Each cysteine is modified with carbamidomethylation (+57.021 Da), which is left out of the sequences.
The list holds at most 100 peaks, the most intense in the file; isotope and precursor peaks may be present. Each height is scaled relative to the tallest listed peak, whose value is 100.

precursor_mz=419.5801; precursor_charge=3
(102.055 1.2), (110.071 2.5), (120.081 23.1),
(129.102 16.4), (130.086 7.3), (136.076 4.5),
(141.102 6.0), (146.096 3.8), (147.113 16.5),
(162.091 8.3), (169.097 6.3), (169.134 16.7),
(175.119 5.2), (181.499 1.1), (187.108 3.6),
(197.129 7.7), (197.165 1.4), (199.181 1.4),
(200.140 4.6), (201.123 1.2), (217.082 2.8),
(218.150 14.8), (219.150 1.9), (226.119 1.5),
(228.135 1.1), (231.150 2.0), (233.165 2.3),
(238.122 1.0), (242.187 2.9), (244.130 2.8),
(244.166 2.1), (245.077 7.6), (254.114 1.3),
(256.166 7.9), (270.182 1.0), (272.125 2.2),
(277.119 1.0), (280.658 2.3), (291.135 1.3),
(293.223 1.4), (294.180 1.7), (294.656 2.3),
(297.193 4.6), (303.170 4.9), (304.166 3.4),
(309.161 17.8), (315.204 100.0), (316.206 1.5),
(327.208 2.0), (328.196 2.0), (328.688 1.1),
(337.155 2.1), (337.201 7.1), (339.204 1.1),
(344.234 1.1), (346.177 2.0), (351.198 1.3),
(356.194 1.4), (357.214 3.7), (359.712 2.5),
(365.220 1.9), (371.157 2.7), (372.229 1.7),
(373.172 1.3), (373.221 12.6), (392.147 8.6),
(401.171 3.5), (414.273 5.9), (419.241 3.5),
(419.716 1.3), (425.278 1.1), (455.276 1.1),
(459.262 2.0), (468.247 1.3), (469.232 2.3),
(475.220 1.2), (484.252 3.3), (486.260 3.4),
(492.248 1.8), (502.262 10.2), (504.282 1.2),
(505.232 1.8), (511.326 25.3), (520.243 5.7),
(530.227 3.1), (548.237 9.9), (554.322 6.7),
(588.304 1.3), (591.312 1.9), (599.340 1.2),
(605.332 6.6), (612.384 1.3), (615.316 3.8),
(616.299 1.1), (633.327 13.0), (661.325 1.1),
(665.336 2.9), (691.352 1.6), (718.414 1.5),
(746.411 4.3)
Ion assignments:
147.113 y1
218.150 y2
315.204 y3
414.273 y4
511.326 y5
256.166 y5 2+
242.187 b2
357.214 b3
486.260 b4
633.327 b5
746.411 b6
129.102 y1-H2O
130.086 y1-NH3
200.140 y2-H2O
201.123 y2-NH3
297.193 y3-H2O
339.204 b3-H2O
468.247 b4-H2O
469.232 b4-NH3
615.316 b5-H2O
616.299 b5-NH3
605.332 a5
718.414 a6
141.102 int(PA-CO)
169.097 int(PA)
169.134 int(PV-CO)
197.129 int(PV)
217.082 int(DE-CO)
244.130 int(KD)
245.077 int(DE)
277.119 int(EF)
294.180 int(PVP)
365.220 int(PVPA)
373.172 int(KDE)
392.147 int(DEF)
505.232 int(DEFL)
520.243 int(KDEF)
102.055 imm(E)
120.081 imm(F)
316.206 y3 isotope
Peptide: LKDEFLPVPAK
Assignment confidence: 0.99
Modified residues: none
Formula: C60H97N13O16
Error: +0.7 ppm
Intensity explained: 66%
Backbone bonds with an ion: 9 of 10
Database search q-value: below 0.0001
Organism: Pisum sativum

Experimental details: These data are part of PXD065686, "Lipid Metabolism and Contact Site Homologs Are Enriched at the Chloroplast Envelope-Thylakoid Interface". Origin (species): Lathyrus oleraceus. Experimental condition: material: chloroplast membrane fraction; extract: sucrose gradient membrane fraction, in-gel tryptic digest. Digest: trypsin. Instrument = Orbitrap Eclipse.